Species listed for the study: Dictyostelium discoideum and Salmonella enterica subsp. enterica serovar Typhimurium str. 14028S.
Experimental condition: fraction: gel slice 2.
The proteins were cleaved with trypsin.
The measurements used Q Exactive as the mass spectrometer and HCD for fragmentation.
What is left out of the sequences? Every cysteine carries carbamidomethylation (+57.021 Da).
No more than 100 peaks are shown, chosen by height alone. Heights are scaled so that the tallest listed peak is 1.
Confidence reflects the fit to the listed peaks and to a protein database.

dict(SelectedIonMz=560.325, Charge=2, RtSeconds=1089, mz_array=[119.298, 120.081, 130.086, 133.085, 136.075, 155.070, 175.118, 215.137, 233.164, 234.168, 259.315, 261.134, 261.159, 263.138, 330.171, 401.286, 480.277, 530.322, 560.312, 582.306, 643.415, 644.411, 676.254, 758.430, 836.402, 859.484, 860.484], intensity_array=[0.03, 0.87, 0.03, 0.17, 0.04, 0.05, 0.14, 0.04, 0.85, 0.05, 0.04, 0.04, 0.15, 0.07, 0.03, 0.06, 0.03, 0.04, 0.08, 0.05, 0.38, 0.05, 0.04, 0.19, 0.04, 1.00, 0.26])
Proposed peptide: FITDLEILR (prob. 99%)
Elemental formula: C52H86N12O15; Calculated mass: 1118.6336 Da; Order taken from the database: F1-I2, T3-D4
Peaks accounted for: 175.118 y1 | 401.286 y3 | 530.322 y4 | 643.415 y5 | 859.484 y7 | 261.159 b2 | 233.164 a2 | 215.137 int. IT | 120.081 Imm-F | 234.168 a2 iso1 | 860.484 y7 iso1